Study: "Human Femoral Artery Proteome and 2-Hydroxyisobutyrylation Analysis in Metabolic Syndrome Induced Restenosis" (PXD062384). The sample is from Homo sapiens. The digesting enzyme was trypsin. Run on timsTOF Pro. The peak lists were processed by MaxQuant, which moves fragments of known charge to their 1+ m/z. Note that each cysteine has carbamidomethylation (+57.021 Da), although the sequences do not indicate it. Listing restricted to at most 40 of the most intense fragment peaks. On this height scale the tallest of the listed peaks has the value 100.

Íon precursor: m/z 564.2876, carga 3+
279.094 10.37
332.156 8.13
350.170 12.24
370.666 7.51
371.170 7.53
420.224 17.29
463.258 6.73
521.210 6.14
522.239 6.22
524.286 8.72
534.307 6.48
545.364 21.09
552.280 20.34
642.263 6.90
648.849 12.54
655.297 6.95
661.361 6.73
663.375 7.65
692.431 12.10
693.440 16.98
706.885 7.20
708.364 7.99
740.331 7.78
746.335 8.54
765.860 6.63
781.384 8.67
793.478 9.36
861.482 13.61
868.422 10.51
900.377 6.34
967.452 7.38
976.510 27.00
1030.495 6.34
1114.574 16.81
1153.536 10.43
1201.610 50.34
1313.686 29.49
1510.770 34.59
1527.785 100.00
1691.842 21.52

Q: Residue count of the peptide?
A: Residue count: 14.

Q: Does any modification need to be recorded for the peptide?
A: Affirmative: deamidation on N2.

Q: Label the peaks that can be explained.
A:
y3 +SWK 420.224
y5 +QI 661.361
y7 +SI 861.482
y8 +D 976.510
y11 +ISH 1313.686
y12(2+) +V 706.885
y13 +N(deam) 1527.785
b2 +YN(deam) 279.094
b9 1030.495
y13-NH3 1510.770
b8-NH3 900.377
a3 350.170

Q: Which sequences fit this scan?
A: YN(deam)VISHDSIQISWK
Certainty: confident, 98%

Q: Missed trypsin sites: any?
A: Missed sites: 0.

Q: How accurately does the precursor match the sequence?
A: By calculation the m/z is 564.2860, which means an error of +2.8 ppm.